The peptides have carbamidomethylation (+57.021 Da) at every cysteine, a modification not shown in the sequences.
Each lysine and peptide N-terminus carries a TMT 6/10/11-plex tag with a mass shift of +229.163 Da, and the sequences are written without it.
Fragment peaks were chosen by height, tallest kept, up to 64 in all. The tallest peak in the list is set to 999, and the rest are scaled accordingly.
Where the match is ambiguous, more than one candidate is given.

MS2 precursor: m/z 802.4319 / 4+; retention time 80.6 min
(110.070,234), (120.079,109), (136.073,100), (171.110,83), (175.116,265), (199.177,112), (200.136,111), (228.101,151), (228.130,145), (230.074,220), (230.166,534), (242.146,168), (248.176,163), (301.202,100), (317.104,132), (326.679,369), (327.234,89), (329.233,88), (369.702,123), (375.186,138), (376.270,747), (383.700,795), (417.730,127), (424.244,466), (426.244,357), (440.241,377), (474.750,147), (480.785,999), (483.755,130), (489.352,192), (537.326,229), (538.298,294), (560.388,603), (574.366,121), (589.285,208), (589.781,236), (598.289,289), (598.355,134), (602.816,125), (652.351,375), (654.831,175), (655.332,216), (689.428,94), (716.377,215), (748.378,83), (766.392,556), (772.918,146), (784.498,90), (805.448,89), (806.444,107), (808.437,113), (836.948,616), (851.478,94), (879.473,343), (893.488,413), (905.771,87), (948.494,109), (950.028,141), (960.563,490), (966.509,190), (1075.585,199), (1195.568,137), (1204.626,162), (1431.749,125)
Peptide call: GHLDNISNN(+0.98)LLIGAINIEN(+0.98)GKANSVR
Match probability: 60%
Other possibilities: GHLDNISN(+0.98)NLLIGAINIEN(+0.98)GKANSVR (40%)
These differ only in where the modification sits.
Observed mass: 3205.698 Da
Assigned peaks for the leading candidate: imm(H) at 110.070, internal-IG at 171.110, y1 at 175.116, internal-NI-CO at 200.136, internal-NI at 228.130, internal-DN at 230.074, whole tag at 230.166, internal-IGA at 242.146, internal-SNN(+0.98) at 317.104, b4²⁺ at 326.679, b5-NH3²⁺ at 375.186, b5²⁺ at 383.700, b2 at 424.244, b6²⁺ at 440.241, b7-H2O²⁺ at 474.750, y7²⁺ at 480.785, b7²⁺ at 483.755, b3 at 537.326, y8²⁺ at 538.298, b9-H2O²⁺ at 589.285, b9-NH3²⁺ at 589.781, b9²⁺ at 598.289, y9²⁺ at 602.816, b4 at 652.351, b10²⁺ at 654.831, b10²⁺ iso1 at 655.332, y11²⁺ at 716.377, b5-H2O at 748.378, b5 at 766.392, y12²⁺ at 772.918, y13²⁺ at 808.437, y14²⁺ at 836.948, a6 at 851.478, b6 at 879.473, y15²⁺ at 893.488, b7-H2O at 948.494, y16²⁺ at 950.028, y7 at 960.563, b7 at 966.509, y8 at 1075.585, b9 at 1195.568, y9 at 1204.626, y11 at 1431.749

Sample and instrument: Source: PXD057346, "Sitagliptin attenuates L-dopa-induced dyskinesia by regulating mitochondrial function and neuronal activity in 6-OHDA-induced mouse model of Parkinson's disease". Sample species: Mus musculus. Experimental condition: run type: fraction series; material: striatum; mixed conditions: vehicle + L-dopa and sitagliptin + L-dopa; fraction: fraction 03. The peptides result from digestion with trypsin. MS/MS on Orbitrap Exploris 240, fragmentation by HCD.